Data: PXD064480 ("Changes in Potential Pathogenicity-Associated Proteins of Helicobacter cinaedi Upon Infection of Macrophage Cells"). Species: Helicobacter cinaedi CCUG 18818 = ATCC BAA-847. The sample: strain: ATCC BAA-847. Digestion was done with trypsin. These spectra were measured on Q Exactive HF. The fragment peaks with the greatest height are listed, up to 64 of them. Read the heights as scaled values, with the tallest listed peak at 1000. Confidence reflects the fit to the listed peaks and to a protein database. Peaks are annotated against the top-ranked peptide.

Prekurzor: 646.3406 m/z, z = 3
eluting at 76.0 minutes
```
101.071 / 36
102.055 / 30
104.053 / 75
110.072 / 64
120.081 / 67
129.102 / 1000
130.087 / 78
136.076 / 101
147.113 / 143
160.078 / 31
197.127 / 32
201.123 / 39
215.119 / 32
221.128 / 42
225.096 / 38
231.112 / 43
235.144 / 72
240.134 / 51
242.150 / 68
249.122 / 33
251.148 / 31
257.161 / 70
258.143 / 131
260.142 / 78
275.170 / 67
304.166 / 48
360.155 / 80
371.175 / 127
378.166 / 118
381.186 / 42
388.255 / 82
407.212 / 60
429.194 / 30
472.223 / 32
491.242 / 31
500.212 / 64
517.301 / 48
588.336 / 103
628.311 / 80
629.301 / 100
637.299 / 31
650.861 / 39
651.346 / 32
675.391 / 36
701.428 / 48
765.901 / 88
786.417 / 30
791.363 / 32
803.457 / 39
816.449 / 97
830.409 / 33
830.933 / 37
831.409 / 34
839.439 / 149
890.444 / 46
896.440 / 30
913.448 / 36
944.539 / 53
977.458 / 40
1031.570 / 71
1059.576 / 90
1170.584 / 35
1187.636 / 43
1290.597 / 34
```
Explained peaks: 147.113 = y1 | 275.170 = y2 | 388.255 = y3 | 517.301 = y4 | 588.336 = y5 | 701.428 = y6 | 816.449 = y7 | 944.539 = y8 | 1059.576 = y9 | 1187.636 = y10 | 650.861 = y11^2+ | 765.901 = y13^2+ | 839.439 = y14^2+ | 260.142 = b2 | 407.212 = b3 | 637.299 = b5 | 129.102 = y1-H2O | 130.087 = y1-NH3 | 257.161 = y2-H2O | 258.143 = y2-NH3 | 1170.584 = y10-NH3 | 830.933 = y14-NH3^2+ | 491.242 = b4-NH3 | 360.155 = int FTE-H2O | 378.166 = int FTE | 101.071 = immonium Q | 102.055 = immonium E | 104.053 = immonium M | 120.081 = immonium F
Rank 1: MKFTELQDKDIAELQK
Assignment confidence: secure
Modified residues: none
Chemical formula: C85H141N21O28S
Calculated mass: 1935.9976 Da
Precursor error: +1.2 ppm
Matched intensity: 64%
Bonds covered: 13 of 15
Protein match: Large ribosomal subunit protein uL29 (rpmC, A0AAI8QFQ2)
Location: 3-18
Organism: Helicobacter cinaedi